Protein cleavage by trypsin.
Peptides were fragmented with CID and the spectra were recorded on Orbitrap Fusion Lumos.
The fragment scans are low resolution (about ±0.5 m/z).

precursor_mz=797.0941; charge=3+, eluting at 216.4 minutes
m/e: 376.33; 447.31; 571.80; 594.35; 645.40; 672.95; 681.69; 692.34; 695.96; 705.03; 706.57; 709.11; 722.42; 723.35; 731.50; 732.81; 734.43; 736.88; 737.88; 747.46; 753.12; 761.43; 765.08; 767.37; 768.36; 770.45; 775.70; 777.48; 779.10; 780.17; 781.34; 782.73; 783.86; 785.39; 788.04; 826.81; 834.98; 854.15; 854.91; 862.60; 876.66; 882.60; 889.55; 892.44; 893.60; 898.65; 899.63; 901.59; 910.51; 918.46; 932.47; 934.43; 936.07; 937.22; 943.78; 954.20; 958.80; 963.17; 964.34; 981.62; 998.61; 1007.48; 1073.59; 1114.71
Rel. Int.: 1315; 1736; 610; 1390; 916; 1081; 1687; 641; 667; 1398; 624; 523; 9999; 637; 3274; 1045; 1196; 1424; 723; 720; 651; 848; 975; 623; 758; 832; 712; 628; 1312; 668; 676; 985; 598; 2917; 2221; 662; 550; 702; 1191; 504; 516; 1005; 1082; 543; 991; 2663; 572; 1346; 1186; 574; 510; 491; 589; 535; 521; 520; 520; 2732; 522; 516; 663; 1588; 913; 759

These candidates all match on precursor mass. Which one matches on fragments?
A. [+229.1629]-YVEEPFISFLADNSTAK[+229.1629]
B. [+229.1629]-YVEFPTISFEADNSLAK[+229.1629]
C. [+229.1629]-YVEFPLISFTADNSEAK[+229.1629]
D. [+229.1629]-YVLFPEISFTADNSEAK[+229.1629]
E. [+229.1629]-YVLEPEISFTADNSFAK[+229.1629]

E, sequence [+229.1629]-YVLEPEISFTADNSFAK[+229.1629]. Matched b and y ions: 3 for A, 6 for B, 8 for C, 8 for D and 10 for E.

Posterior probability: 99%
Peaks accounted for: y1 at 376.33, y2 at 447.31, y3 at 594.35, y6 at 910.51, y7 at 981.62, b4 at 734.43, b7 at 1073.59, b10²⁺ at 705.03, b13²⁺ at 854.91, b14²⁺ at 898.65, b16²⁺ at 1007.48, y5-H2O at 777.48, y6-H2O at 892.44, b9-H2O²⁺ at 645.40, b11-H2O²⁺ at 731.50, b14-H2O²⁺ at 889.55, b15-H2O²⁺ at 963.17